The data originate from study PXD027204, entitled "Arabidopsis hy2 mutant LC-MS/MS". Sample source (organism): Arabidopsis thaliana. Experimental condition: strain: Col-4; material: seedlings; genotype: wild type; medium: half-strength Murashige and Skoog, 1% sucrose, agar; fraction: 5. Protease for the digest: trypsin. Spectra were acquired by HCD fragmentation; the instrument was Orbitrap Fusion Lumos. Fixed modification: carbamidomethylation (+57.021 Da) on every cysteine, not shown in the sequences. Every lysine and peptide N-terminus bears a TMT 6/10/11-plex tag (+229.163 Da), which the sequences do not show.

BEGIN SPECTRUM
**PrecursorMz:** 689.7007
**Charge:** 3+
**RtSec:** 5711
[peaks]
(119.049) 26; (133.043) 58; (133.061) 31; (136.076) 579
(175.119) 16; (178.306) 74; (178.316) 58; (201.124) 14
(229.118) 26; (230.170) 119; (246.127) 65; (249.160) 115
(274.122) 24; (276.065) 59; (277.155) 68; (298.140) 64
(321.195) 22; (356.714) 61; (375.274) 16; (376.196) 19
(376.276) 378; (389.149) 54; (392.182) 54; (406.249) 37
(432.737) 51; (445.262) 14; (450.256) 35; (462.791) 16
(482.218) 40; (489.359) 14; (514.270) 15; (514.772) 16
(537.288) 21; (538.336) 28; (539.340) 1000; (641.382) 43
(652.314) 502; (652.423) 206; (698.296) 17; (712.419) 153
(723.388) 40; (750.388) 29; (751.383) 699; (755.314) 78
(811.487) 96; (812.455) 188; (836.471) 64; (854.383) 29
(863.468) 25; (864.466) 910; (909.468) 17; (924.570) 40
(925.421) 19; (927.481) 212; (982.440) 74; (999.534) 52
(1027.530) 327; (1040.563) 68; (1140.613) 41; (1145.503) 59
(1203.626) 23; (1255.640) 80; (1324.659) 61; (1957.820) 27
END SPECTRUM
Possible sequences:
1. GYSDVLYLDCIYK 0.99
Theoretical neutral mass: 2066.0800 Da
Error: +0.1 ppm
Matched intensity: 82%
Backbone bonds with an ion: 11 of 12
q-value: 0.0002
Order not shown by the fragments: G1-Y2
Assigned peaks: 376.276 (y1+), 539.340 (y2+), 652.423 (y3+), 812.455 (y4+), 927.481 (y5+), 1040.563 (y6+), 1203.626 (y7+), 450.256 (b2+), 537.288 (b3+), 652.314 (b4+), 751.383 (b5+), 864.466 (b6+), 1027.530 (b7+), 1140.613 (b8+), 1255.640 (b9+), 909.468 (y5-H2O+), 723.388 (a5+), 836.471 (a6+), 999.534 (a7+), 201.124 (internal LD-CO), 229.118 (internal LD), 246.127 (internal CI-CO), 249.160 (internal LY-CO), 274.122 (internal CI), 276.065 (internal DC), 277.155 (internal LY), 389.149 (internal LDC), 392.182 (internal YLD), 133.043 (imm(C(cam))), 136.076 (imm(Y)), 230.170 (tag ion)
Probably mixed in: AGSPVAVLYGAVGTDCFR [z=3] - 175.119 (y1+), 445.262 (b3+), 482.218 (y3+), 641.382 (b5+), 698.296 (y5+), 712.419 (b6+), 755.314 (y6+), 811.487 (b7+), 854.383 (y7+), 924.570 (b8+), 925.421 (y8+), 982.440 (y9+), 1145.503 (y10+)